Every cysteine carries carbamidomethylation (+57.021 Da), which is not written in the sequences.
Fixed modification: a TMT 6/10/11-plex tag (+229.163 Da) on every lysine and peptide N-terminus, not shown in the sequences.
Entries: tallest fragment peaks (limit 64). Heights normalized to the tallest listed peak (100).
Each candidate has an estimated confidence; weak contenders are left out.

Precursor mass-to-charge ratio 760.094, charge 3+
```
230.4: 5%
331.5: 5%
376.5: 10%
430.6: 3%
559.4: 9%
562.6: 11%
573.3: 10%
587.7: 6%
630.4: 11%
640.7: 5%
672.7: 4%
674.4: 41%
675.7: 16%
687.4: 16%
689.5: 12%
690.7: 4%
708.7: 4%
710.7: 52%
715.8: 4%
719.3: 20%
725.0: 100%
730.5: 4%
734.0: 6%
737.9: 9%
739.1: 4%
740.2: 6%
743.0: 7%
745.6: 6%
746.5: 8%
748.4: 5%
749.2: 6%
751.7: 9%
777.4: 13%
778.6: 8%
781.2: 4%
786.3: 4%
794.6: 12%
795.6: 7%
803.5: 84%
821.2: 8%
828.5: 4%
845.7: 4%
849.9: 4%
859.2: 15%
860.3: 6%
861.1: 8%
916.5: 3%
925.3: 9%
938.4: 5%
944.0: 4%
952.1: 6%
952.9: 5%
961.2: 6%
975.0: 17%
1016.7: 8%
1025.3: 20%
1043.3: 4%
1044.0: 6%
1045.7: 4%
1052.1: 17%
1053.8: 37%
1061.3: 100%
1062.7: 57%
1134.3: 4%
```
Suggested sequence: TVEDLKNNESQWK, probability 99%
Chemical formula: C92[13C]12H167N22[15N]3O31
Bonds covered: 10 of 12
From protein: Ubiquitin conjugation factor E4 B (UBE4B, O95155)
Protein's organism: Homo sapiens
Measured neutral mass: 2277.260 Da
Peak labels:
- b1, 331.5
- y1, 376.5
- b3, 559.4
- y2, 562.6
- b6++, 573.3
- b4, 674.4
- b8++, 687.4
- y8++, 746.5
- b9++, 751.7
- y4, 777.4
- y4 M+1, 778.6
- b11++, 859.2
- y11++, 925.3
- b12++, 952.1
- y12++, 975.0

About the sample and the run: Material from Homo sapiens was analysed. Sample conditions: run type: fraction series; material: hiPSC-derived pancreatic endocrine cells and adult pancreatic islets (mixed in TMT pool); extract: basic pH reversed-phase peptide fraction. Proteins were proteolysed with trypsin. Instrument: Orbitrap Fusion; fragmentation: CID. Fragments were measured at unit resolution, so match them within 0.5 m/z.